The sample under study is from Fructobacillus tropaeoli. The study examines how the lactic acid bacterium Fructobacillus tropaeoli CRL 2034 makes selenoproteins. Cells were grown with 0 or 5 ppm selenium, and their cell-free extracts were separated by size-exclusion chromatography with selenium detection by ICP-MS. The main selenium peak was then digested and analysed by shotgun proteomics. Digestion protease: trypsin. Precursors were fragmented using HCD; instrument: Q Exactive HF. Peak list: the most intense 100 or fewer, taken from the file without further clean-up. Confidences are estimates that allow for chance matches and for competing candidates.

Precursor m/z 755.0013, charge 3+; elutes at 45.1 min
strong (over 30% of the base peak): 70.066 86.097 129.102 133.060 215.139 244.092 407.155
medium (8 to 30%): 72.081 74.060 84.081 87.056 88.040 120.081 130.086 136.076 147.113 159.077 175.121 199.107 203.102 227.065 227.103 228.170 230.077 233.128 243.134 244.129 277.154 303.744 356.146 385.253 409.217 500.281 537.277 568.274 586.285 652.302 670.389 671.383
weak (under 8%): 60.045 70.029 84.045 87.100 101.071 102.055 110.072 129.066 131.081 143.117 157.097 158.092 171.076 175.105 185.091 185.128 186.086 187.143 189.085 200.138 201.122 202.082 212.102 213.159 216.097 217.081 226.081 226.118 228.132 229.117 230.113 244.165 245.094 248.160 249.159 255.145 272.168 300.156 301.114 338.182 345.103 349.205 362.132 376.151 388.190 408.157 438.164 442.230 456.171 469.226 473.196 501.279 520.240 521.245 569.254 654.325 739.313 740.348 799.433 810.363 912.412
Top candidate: DQYLASAANDTSNPYDQAYR
Conf.: 90%
PTMs: none
Formula: C96H139N27O37
Explained intensity: 47%
Bond coverage: 9 of 19
Precursor neutral mass: 2261.982 Da
Fragment ions:
- 244.092: b2
- 86.097: L/I immonium
- 70.066: P immonium
- 407.155: b3
- 136.076: Y immonium
- 87.056: N immonium
- 175.121: y1
- 74.060: T immonium
- 227.065: b2-NH3
- 537.277: y4
- 652.302: y5
- 88.040: a1
- 409.217: y3
- 245.094: b2 M+1
- 101.071: Q immonium
- 338.182: y2
- 230.113: int(ASA)
- 408.157: b3 M+1
- 912.412: y7
- 212.102: int(ASA-H2O)
- 84.045: Q-NH3 immonium
- 226.081: b2-H2O
- 301.114: int(AND)
- 520.240: b4
- 87.100: L/I immonium M+1
- 60.045: S immonium
- 216.097: a2
- 376.151: int(PYD)
- 158.092: y1-NH3
- 521.245: b4 M+1